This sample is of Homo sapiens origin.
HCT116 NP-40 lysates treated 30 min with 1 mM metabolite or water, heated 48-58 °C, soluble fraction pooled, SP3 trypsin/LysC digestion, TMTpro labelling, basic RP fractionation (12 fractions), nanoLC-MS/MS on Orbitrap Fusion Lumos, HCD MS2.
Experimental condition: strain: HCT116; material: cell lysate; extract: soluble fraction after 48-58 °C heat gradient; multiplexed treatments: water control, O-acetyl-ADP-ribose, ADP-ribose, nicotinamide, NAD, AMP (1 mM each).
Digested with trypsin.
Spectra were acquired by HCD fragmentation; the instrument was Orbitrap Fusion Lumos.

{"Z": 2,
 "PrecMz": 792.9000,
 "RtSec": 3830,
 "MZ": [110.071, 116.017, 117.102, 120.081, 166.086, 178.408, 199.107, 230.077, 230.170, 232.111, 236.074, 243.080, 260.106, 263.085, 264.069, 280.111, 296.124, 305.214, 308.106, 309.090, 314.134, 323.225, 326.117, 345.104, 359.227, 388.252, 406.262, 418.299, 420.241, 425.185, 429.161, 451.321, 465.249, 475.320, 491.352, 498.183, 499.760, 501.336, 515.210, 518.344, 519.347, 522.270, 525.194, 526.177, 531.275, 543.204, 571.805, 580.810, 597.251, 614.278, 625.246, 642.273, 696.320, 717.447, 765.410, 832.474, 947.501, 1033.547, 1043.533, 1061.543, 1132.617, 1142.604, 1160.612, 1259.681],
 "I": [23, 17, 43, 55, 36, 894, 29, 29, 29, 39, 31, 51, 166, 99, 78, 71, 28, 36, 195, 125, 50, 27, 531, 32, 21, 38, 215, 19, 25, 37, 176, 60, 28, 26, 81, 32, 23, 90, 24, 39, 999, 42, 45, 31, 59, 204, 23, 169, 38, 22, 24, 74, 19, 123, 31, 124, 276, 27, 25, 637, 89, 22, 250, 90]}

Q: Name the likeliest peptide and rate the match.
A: [+304.2071]-TIPTDDNVVC[+57.0215]F
P(correct): 99%

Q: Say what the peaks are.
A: 519.347 is b2, 1061.543 is b7, 326.117 is y2, 947.501 is b6, 1160.612 is b8, 406.262 is b1, 543.204 is internal-PTDDN, 308.106 is y2-H2O, 429.161 is internal-PTDD, 260.106 is internal-VC[+57.0215], 832.474 is b5, 717.447 is b4, 501.336 is b2-H2O, 1259.681 is b9, 1132.617 is a8, 491.352 is a2, 642.273 is internal-PTDDNV, 120.081 is F immonium, 314.134 is internal-PTD, 232.111 is internal-VC[+57.0215]-CO, 425.185 is y3, 166.086 is y1, 305.214 is intact tag, 345.104 is internal-DDN, 230.077 is internal-DN, 199.107 is internal-PT, 296.124 is internal-PTD-H2O, 1033.547 is a7, 1043.533 is b7-H2O, 1142.604 is b8-H2O

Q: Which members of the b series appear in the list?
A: b1, b2, b4, b5, b6, b7, b8 and b9.

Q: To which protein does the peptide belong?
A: Retinaldehyde dehydrogenase 3 (ALDH1A3, P47895), residues 155 to 165.

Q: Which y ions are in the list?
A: y1, y2 and y3.

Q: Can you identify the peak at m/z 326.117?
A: That's y2 at m/z 326.117, in other words the last 2 residues (CF), charge 1+.